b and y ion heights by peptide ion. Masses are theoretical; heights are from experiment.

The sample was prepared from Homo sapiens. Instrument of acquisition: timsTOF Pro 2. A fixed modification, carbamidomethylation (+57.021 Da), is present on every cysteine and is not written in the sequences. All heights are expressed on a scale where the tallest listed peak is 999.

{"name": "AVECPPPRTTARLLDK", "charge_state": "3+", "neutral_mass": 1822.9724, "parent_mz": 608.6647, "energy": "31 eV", "mzs": [1170.6953, 876.9749, 839.4407, 827.4407, 816.4938, 781.9272, 762.9194, 751.3444, 682.9041, 634.3777, 585.8513, 460.1860, 300.1554], "intensities": [102, 128, 169, 682, 56, 87, 163, 129, 999, 251, 177, 154, 319], "annotation": ["y10", "y15++", "b15++", "y14++", "y7", "b14++", "y13++", "b7", "y12++", "y11++", "y10++", "b4", "b3"]}

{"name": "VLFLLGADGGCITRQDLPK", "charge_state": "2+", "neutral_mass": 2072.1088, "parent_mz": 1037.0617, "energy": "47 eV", "mzs": [1487.7271, 1244.6416, 1103.5554, 857.4839, 829.4818, 756.4363, 586.3963, 473.3122, 357.2496], "intensities": [430, 368, 381, 486, 153, 631, 347, 756, 999], "annotation": ["y14", "y11", "b11", "y7", "b8", "y6", "b5", "b4", "y3"]}

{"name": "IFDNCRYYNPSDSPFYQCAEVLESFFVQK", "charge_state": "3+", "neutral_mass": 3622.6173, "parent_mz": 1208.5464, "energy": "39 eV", "mzs": [1246.5756, 1246.5310, 1225.6464, 1189.5541, 1097.5117, 1039.9983, 997.5353, 969.4247, 938.9016, 884.4512, 773.3250, 755.4086, 668.3766, 374.2398], "intensities": [585, 663, 86, 343, 796, 554, 539, 312, 601, 695, 882, 710, 437, 999], "annotation": ["y21++", "b9", "y10", "y20++", "y18++", "y17++", "y8", "b7", "b15++", "y7", "b12++", "y6", "y5", "y3"]}

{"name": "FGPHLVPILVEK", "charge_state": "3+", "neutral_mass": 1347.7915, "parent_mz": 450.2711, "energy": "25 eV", "mzs": [861.4981, 698.4447, 651.3613, 601.3920, 552.2929, 524.3317, 488.3079, 439.2088, 375.2238], "intensities": [438, 999, 726, 636, 793, 917, 809, 149, 818], "annotation": ["b8", "y6", "b6", "y5", "b5", "y9++", "y4", "b4", "y3"]}

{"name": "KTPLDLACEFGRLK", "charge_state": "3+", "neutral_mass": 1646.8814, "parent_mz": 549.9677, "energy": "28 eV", "mzs": [1093.5823, 980.4982, 909.4611, 899.4655, 760.4005, 749.4304, 739.4349, 709.8766, 694.8532, 668.3978, 661.3503, 620.3879, 604.8082, 555.3137, 547.2948, 473.3195, 440.2867, 230.1499], "intensities": [304, 199, 339, 259, 870, 206, 272, 999, 217, 318, 318, 535, 304, 325, 650, 283, 360, 541], "annotation": ["y9", "y8", "y7", "b8", "y13++", "y6", "b7", "y12++", "b12++", "b6", "y11++", "y5", "y10++", "b5", "y9++", "y4", "b4", "b2"]}

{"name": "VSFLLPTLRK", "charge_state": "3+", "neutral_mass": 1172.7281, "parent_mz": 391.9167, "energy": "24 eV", "mzs": [840.5665, 727.4825, 614.3984, 517.3456, 416.2980, 364.2449, 307.7029], "intensities": [150, 347, 999, 359, 664, 867, 557], "annotation": ["y7", "y6", "y5", "y4", "y3", "y6++", "y5++"]}

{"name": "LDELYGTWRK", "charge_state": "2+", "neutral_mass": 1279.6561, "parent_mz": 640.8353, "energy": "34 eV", "mzs": [1167.5793, 1134.5579, 1052.5524, 923.5098, 810.4257, 792.3774, 691.3297, 647.3624, 634.3083, 590.3409, 489.2932, 471.2449, 358.1609, 303.2139, 229.1183], "intensities": [216, 60, 135, 228, 999, 9, 71, 846, 48, 145, 215, 221, 399, 117, 277], "annotation": ["y9", "b9", "y8", "y7", "y6", "b7", "b6", "y5", "b5", "y4", "y3", "b4", "b3", "y2", "b2"]}

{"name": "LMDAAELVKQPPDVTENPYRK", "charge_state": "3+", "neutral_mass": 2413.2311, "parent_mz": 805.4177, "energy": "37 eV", "mzs": [1315.6641, 1218.6113, 1099.5817, 1085.5605, 1006.5316, 992.5286, 971.5230, 957.0100, 907.4632, 892.4887, 869.4400, 843.4280, 835.9467, 806.4155, 804.9187, 786.4125, 744.3597, 722.3650, 677.3729, 658.3357, 631.2756, 598.8208, 563.3300, 550.2944, 503.7694, 454.2352, 360.1588, 339.1901], "intensities": [213, 209, 148, 477, 206, 100, 247, 106, 182, 247, 233, 237, 494, 999, 539, 216, 292, 364, 86, 934, 134, 354, 429, 165, 446, 501, 364, 364], "annotation": ["y11", "y10", "b10", "y19++", "y8", "y17++", "b9", "y16++", "y7", "y15++", "b16++", "b8", "y14++", "y6", "b15++", "y13++", "b7", "y12++", "y5", "y11++", "b6", "b11++", "y4", "b10++", "y8++", "y7++", "b3", "y5++"]}

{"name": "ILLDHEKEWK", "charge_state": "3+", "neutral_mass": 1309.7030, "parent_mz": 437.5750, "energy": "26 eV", "mzs": [1084.5422, 971.4581, 856.4312, 721.3879, 719.3723, 599.3168, 590.3297, 542.7747, 486.2327, 462.2347, 428.7192, 333.1921, 227.1754], "intensities": [79, 209, 270, 179, 239, 999, 300, 463, 436, 336, 627, 642, 233], "annotation": ["y8", "y7", "y6", "b6", "y5", "y9++", "y4", "y8++", "y7++", "y3", "y6++", "y2", "b2"]}

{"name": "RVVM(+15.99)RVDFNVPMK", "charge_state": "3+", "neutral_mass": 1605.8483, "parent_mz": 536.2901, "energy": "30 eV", "mzs": [872.4771, 850.4128, 735.3858, 730.8787, 665.3585, 626.8125, 616.8320, 567.2979, 510.2764, 474.2745, 436.7422, 375.2061, 355.2452, 278.1533], "intensities": [122, 486, 477, 671, 490, 283, 999, 688, 481, 567, 481, 918, 347, 500], "annotation": ["b7", "y7", "y6", "b12++", "b11++", "y10++", "b10++", "b9++", "b8++", "y4", "b7++", "y3", "b3", "y2"]}

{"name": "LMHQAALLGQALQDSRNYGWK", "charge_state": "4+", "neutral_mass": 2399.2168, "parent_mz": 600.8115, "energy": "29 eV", "mzs": [1153.5385, 1063.5717, 1025.4799, 935.5131, 910.4761, 910.4530, 878.4917, 874.9576, 818.4155, 765.4076, 761.8735, 733.3628, 669.3335, 667.3198, 652.3235, 633.8149, 624.3501, 581.2864, 577.2729, 567.8080, 553.2769, 510.2493, 390.2136, 383.2074, 326.6654], "intensities": [202, 229, 193, 229, 293, 158, 331, 331, 571, 999, 768, 682, 818, 234, 454, 378, 129, 351, 117, 261, 179, 387, 249, 393, 428], "annotation": ["y9", "b10", "y8", "b9", "y16++", "y7", "b8", "y15++", "y14++", "b7", "y13++", "y12++", "y11++", "y5", "b6", "y10++", "b12++", "b5", "y9++", "b11++", "y4", "b4", "y3", "b7++", "b6++"]}

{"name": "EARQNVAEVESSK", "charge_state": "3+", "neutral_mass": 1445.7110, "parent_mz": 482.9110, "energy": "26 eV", "mzs": [1246.6385, 898.4377, 749.3676, 698.3580, 678.3304, 659.3415, 599.2896, 549.2878, 545.7724, 485.2467, 450.2195, 349.6826, 321.1768, 234.1448], "intensities": [68, 320, 799, 384, 999, 376, 384, 598, 577, 256, 55, 171, 235, 555], "annotation": ["y11", "b8", "y7", "b6", "y6", "y12++", "b5", "y5", "y10++", "b4", "y4", "b6++", "y3", "y2"]}

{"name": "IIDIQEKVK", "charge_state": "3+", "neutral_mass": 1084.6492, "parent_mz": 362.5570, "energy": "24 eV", "mzs": [859.4883, 744.4614, 631.3774, 503.3188, 455.2864, 374.2762, 342.2024, 246.1812], "intensities": [780, 414, 999, 812, 663, 632, 859, 702], "annotation": ["y7", "y6", "y5", "y4", "b4", "y3", "b3", "y2"]}

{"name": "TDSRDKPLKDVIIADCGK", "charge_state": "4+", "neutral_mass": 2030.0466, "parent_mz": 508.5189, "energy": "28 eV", "mzs": [1255.6641, 1156.5957, 1118.5874, 1041.5687, 990.4924, 965.5068, 914.4671, 913.4738, 875.4655, 800.3897, 786.4267, 776.3971, 741.4197, 703.3369, 684.8777, 664.8658, 663.3130, 628.3357, 616.3394, 578.8015, 575.2420, 559.7974, 550.2290, 521.2880, 479.1919, 460.2150, 457.2405, 400.6985, 388.7022, 364.1649, 352.1721, 332.1602, 304.1139, 288.1246, 275.6181, 217.0819, 204.1343], "intensities": [8, 49, 8, 36, 26, 18, 34, 67, 21, 25, 24, 19, 66, 153, 574, 29, 535, 386, 33, 169, 90, 39, 999, 138, 234, 42, 50, 27, 18, 222, 49, 74, 35, 38, 24, 21, 14], "annotation": ["b11", "b10", "y10", "b9", "y9", "y17++", "b16++", "b8", "y8", "b7", "y14++", "y7", "b13++", "b6", "b12++", "y12++", "y6", "b11++", "y11++", "b10++", "b5", "y10++", "y5", "b9++", "y4", "b4", "b8++", "b7++", "y7++", "y3", "b6++", "y6++", "b3", "b5++", "y5++", "b2", "y2"]}